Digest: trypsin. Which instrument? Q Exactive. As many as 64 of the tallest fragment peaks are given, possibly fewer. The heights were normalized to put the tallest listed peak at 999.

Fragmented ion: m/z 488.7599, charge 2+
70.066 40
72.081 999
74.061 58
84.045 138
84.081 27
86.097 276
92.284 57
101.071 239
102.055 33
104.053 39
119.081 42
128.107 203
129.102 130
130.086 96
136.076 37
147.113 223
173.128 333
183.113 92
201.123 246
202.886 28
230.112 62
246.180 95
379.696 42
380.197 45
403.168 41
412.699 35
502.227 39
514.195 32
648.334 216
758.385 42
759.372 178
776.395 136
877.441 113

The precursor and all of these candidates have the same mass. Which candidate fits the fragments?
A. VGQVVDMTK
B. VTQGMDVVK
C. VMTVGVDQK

B fits best. Matched b and y ions per candidate: 2 for A, 6 for B and 2 for C.

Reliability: secure
What each peak is: immonium V 72.08 | immonium T 74.06 | immonium Q-NH3 84.05 | immonium K-NH3 84.08 | immonium Q 101.07 | immonium M 104.05 | y1-H2O 129.10 | y1-NH3 130.09 | y1 147.11 | a2 173.13 | b2-H2O 183.11 | b2 201.12 | internal-TQ 230.11 | y2 246.18 | y7-H2O++ 379.70 | y6 648.33 | y7-H2O 758.39 | y7-NH3 759.37 | y7 776.40 | y8 877.44